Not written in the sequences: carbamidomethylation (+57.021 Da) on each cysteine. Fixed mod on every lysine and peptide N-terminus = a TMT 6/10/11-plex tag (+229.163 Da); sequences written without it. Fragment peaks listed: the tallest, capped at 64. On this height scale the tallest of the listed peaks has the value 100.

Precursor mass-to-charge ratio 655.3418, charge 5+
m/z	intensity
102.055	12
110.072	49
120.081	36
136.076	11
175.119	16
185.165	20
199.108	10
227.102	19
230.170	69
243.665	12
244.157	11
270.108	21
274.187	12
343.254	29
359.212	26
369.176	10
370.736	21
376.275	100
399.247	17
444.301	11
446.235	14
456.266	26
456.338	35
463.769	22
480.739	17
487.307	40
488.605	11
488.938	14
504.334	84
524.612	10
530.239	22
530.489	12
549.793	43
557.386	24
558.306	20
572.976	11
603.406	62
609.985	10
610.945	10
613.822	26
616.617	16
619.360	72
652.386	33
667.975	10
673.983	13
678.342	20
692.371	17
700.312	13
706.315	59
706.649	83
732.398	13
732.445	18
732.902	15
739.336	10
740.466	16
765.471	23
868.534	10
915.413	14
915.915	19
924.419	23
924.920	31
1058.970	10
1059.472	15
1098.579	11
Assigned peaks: 102.06 -> E immonium, 110.07 -> H immonium, 120.08 -> F immonium, 199.11 -> int(EP-CO), 227.10 -> int(EP), 230.17 -> tag ion, 244.16 -> y2-NH3++, 270.11 -> int(DPG), 343.25 -> b1+, 369.18 -> int(PGDV), 370.74 -> b4++, 376.28 -> y1+, 399.25 -> b5++, 456.34 -> b2+, 463.77 -> b6++, 487.31 -> y2-NH3+, 504.33 -> y2+, 549.79 -> b8++, 603.41 -> b3+, 613.82 -> b9++, 619.36 -> y3+, 678.34 -> b10++, 732.45 -> y4+, 740.47 -> b4+, 915.41 -> b14-H2O++, 915.92 -> b14-H2O++ isotope, 924.42 -> b14++, 924.92 -> b14++ isotope, 1058.97 -> b17++, 1059.47 -> b17++ isotope, 1098.58 -> b8+
Assignment: ILFHGEGDQEPELDPGDVIIVLDQK, carrying a calcium ion in place of two protons (+37.947 Da) at an undetermined site
Match confidence: fairly high
Other candidates: none in contention
Protein's organism: Mus musculus

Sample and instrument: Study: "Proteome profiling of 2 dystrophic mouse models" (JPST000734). Organism(s): Mus musculus. Sample details: strain: C57BL/6 background; material: tibialis anterior muscle; health: mixed: healthy and Duchenne muscular dystrophy models; time: 16 weeks of age; multiplexed genotypes: wild type, mdx, mdx52 (3 mice each); fraction: IEF fraction 10. The digestion used trypsin. MS2 spectra: HCD, acquired on Q Exactive.